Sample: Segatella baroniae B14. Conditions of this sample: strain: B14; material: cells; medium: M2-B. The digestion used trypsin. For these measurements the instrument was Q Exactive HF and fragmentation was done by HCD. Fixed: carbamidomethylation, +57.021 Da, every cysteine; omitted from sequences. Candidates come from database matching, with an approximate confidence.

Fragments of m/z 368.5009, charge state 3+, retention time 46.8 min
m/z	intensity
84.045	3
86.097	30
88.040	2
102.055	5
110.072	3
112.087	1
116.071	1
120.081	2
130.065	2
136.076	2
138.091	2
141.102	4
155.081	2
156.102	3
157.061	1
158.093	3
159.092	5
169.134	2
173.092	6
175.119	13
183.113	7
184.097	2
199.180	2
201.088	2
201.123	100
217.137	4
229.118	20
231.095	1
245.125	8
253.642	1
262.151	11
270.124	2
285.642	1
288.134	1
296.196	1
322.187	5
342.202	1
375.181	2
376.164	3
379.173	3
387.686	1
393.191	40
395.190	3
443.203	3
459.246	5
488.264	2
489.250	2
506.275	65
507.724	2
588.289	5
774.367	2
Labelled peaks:
175.119  y1 +R
322.187  y2 +F
459.246  y3 +H
588.289  y4 +E
774.367  y5 +W
387.686  y5++
201.088  b2 +AE
158.093  y1-NH3
285.642  y4-H2O++
379.173  y5-NH3++
443.203  y6-H2O++
507.724  y7-H2O++
173.092  a2
84.045  imm E-H2O
102.055  imm E
110.072  imm H
112.087  imm R-NH3
120.081  imm F
159.092  imm W
Peptide matches:
#1 AEEWEHFR, probability 99%
Mods: none
Chemical formula: C50H66N14O15
Precursor mass error: -2.1 ppm
Bonds covered: 6 of 7
Source protein: Uncharacterized protein (PBR_1871, D8DUW8)
Residues: 74-81
Species: Segatella baroniae
Measured neutral mass: 1102.481 Da